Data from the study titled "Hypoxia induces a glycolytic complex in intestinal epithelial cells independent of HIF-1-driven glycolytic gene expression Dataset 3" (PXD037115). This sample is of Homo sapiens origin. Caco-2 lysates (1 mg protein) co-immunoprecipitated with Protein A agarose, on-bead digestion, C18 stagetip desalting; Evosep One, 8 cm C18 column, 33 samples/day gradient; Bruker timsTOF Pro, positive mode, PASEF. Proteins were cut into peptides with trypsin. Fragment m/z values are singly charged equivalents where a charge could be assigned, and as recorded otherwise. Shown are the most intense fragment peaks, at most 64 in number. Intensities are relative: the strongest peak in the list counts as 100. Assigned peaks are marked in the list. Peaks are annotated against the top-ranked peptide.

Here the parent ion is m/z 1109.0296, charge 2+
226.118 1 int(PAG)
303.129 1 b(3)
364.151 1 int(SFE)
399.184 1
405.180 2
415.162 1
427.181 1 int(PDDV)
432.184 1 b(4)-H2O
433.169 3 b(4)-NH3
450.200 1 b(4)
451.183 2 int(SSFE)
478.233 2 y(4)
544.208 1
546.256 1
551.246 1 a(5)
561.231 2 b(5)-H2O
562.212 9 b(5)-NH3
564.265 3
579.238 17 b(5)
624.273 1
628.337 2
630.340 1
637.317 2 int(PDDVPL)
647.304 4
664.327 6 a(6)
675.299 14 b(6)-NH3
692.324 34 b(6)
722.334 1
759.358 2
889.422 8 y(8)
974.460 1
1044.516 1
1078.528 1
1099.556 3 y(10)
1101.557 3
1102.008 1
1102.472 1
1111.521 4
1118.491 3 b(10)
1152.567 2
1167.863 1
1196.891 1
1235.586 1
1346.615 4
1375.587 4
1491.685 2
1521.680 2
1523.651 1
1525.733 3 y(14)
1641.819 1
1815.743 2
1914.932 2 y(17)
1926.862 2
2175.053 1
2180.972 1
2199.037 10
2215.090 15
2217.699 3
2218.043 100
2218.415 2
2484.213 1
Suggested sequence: QSSFEIPDDVPLPAGWEMAK (prob. 0.90)
PTMs: none | Theoretical neutral mass: 2216.0460 Da | Matched intensity: 38% | Backbone bonds with an ion: 7 of 19 | Species: Homo sapiens